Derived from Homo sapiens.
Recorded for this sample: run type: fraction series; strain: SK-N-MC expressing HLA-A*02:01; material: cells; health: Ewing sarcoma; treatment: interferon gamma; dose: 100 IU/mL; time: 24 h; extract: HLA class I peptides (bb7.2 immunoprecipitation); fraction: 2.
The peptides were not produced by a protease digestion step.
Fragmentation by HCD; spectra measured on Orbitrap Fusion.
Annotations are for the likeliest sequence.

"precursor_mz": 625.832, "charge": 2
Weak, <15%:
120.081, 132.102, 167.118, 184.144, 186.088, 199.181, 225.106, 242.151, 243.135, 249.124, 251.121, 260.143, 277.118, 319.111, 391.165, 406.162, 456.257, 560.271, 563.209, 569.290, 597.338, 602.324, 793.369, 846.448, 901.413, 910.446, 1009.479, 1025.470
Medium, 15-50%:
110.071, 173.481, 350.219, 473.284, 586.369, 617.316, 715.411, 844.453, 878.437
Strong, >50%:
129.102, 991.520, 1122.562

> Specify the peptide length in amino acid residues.
A total of 10 residues.

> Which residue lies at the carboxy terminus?
Leucine or isoleucine, i.e. L/I.

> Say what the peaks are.
991.520 y8+ | 1122.562 y9+ | 844.453 y7+ | 715.411 y6+ | 473.284 y4+ | 586.369 y5+ | 617.316 prec-NH3++ | 120.081 immonium F | 277.118 int FE | 260.143 b2+ | 132.102 y1+ | 249.124 int FE-CO | 406.162 int FEE | 243.135 int EL | 456.257 y4-NH3+ | 186.088 int GQ

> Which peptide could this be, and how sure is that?
KMFEELGQRL (prob. 0.99)

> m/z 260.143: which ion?
The m/z 260.143 peak is b2+, meaning the first 2 residues (KM), charge 1+.